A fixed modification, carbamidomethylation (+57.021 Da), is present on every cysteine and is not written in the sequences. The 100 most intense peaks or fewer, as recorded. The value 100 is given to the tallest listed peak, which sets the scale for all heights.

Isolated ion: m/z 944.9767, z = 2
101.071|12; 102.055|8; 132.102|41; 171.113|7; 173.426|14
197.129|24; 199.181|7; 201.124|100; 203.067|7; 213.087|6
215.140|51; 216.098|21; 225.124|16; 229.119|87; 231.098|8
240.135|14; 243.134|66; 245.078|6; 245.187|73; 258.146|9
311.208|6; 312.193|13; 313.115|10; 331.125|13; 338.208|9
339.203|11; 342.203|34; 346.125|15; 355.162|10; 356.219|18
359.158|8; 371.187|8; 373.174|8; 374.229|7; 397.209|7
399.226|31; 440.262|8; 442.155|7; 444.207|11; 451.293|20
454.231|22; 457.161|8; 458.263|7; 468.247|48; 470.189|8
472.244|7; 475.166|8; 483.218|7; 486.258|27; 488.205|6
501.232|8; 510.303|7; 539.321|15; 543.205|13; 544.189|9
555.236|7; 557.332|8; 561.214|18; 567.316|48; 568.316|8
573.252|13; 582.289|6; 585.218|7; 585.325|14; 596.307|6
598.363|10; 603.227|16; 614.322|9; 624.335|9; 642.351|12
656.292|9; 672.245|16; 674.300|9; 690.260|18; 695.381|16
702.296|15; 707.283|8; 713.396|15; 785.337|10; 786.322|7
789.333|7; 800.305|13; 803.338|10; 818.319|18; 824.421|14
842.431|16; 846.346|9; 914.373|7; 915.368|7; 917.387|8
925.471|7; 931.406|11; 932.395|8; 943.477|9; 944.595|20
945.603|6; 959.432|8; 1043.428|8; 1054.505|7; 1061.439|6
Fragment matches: y1 +L = 132.102, y2 +L = 245.187, y3 +E = 374.229, b2 +DI = 229.119, b3 +L = 342.203, b4 +G = 399.226, b5 +S = 486.258, b6 +V = 585.325, b7 +G = 642.351, b9 +AE = 842.431, y3-H2O = 356.219, b5-H2O = 468.247, b6-H2O = 567.316, b7-H2O = 624.335, b8-H2O = 695.381, b9-H2O = 824.421, b10-H2O = 925.471, b11-H2O = 1054.505, a2 = 201.124, a5 = 458.263, a6 = 557.332, internal-LG = 171.113, internal-DS = 203.067, internal-ET-H2O = 213.087, internal-IE-CO = 215.140, internal-SQ = 216.098, internal-IE-H2O = 225.124, internal-ET = 231.098, internal-LGS-H2O = 240.135, internal-IE = 243.134, internal-ED = 245.078, internal-LGS = 258.146, internal-DSQ-H2O = 313.115, internal-DSQ = 331.125, internal-TED = 346.125, internal-GAET = 359.158, internal-DSQI = 444.207, internal-ETED = 475.166, imm Q = 101.071, imm E = 102.055, b6-H2O M+1 = 568.316
Match: DILGSVGAETEDSQIELL (99%)
Theoretical neutral mass: 1887.9313 Da
Mass error: +4.0 ppm
Peptide ends: one end was not made by the enzyme

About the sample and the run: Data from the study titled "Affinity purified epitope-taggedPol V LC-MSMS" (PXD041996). Sample: Arabidopsis thaliana. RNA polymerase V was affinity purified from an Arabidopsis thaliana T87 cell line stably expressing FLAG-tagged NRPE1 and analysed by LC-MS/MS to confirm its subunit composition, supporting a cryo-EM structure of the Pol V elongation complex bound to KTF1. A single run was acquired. Sample details: strain: T87 cell line; material: cultured cells; genotype: stably expressing 3xFLAG-10xHis-NRPE1 and GFP; extract: anti-FLAG affinity purified Pol V complex; medium: JPL3 medium. Proteolytic enzyme: trypsin. The instrument in this experiment was Q Exactive; ions were fragmented by HCD.